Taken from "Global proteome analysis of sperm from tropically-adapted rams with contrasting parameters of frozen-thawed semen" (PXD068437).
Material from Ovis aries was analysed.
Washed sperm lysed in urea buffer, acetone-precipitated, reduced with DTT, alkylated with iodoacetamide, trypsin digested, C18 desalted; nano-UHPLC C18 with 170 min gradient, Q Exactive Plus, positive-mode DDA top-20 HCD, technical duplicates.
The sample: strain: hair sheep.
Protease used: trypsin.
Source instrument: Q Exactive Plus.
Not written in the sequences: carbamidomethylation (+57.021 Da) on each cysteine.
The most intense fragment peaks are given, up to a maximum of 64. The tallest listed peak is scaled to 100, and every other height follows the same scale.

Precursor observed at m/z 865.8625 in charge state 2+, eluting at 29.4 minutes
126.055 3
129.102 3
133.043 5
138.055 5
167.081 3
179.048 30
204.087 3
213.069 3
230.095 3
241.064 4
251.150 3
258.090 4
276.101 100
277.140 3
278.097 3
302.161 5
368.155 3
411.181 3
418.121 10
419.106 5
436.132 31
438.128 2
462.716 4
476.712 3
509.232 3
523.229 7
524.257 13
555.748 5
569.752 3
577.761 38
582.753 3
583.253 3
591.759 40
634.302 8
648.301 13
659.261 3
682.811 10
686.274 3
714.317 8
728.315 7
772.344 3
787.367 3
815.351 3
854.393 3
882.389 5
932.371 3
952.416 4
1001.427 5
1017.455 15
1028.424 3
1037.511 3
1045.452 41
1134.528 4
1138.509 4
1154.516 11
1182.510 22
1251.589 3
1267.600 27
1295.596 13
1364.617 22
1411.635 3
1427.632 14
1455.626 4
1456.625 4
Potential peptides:
1. TEHRPCTYHLCPC [confident]
Precursor error: -1.1 ppm; Explained intensity: 72%; Bonds covered: 8 of 12; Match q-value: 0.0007; Neutral mass: 1729.710 Da; Cleavage: one end was not made by the enzyme
Peak labels: 276.101 [y2] | 1045.452 [b8] | 591.759 [b9^2] | 436.132 [y3] | 179.048 [y1] | 1267.600 [a10] | 1182.510 [b9] | 1017.455 [a8] | 1427.632 [a11] | 524.257 [b4] | 1295.596 [b10] | 648.301 [b10^2] | 1154.516 [a9] | 418.121 [y3-H2O] | 728.315 [b11^2] | 523.229 [b8^2] | 133.043 [C(cam) immonium] | 882.389 [b7] | 1456.625 [b11 M+1] | 258.090 [y2-H2O] | 1455.626 [b11] | 251.150 [internal HL] | 659.261 [internal PCTYH] | 772.344 [internal PCTYHL] | 686.274 [y5] | 368.155 [b3] | 411.181 [internal HLC] | 583.253 [b9-H2O^2 M+1] | 854.393 [a7] | 582.753 [b9-H2O^2] | 932.371 [y7-H2O] | 1028.424 [b8-NH3]